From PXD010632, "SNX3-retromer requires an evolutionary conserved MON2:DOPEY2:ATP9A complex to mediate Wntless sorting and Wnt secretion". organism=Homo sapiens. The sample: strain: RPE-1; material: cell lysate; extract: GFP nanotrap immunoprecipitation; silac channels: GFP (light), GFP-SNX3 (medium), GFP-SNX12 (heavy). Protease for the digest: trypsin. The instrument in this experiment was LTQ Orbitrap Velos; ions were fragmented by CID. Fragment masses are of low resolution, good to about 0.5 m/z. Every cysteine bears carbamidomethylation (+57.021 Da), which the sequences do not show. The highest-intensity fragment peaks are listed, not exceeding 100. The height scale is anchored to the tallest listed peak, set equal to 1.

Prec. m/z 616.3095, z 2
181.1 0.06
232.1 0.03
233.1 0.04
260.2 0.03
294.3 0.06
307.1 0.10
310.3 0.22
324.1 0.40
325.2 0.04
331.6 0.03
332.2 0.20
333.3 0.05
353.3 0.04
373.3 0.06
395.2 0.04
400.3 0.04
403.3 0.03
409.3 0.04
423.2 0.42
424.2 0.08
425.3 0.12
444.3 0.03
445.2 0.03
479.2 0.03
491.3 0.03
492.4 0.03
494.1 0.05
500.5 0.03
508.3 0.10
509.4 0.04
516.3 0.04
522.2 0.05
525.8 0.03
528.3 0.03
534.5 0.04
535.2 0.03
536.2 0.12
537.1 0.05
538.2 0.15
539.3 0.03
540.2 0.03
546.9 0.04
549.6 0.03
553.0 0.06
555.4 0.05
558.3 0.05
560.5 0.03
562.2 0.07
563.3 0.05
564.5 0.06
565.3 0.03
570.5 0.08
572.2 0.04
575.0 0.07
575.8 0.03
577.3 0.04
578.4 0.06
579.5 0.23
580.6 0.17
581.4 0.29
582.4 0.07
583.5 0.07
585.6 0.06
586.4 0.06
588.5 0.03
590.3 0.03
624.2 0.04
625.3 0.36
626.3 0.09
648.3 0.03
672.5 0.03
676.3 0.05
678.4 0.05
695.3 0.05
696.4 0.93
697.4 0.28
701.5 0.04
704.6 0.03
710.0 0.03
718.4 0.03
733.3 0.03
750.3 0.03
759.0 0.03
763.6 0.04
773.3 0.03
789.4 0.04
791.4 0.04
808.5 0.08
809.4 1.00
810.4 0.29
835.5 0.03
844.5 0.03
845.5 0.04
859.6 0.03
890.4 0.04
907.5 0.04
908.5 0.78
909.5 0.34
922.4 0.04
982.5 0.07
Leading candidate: YCVLASLDER[Label:13C(6)] (prob. 99%)
Formula: C46[13C]6H84N14O18S; Theoretical neutral mass: 1230.6010 Da; Error: +2.8 ppm; Explained intensity: 61%; Taxon: Homo sapiens; Neutral mass: 1230.604 Da
Fragment matches: y(1) 181.1, y(2) 310.3, y(3) 425.3, y(4) 538.2, y(5) 625.3, y(6) 696.4, y(7) 809.4, y(8) 908.5, b(2) 324.1, b(3) 423.2, b(4) 536.2, b(8) 922.4, y(6)-H2O 678.4, b(2)-NH3 307.1, b(6)-H2O 676.3, b(7)-H2O 789.4, a(3) 395.2, a(4) 508.3, b(3) 13C 424.2, b(4) 13C 537.1, y(4) 13C 539.3, y(5) 13C 626.3, y(6) 13C 697.4, y(7) 13C 810.4, y(8) 13C 909.5